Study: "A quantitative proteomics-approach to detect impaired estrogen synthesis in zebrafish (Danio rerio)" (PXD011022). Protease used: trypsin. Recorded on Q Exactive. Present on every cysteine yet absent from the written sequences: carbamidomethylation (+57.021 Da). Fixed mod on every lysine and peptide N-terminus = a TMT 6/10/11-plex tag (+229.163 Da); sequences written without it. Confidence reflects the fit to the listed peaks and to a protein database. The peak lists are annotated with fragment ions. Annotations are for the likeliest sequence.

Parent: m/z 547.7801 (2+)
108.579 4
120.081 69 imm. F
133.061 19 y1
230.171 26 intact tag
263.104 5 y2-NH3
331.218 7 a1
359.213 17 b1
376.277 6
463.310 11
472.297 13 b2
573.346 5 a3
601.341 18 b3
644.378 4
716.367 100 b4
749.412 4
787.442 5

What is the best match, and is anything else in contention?
ELEDVFN (firm, 99%)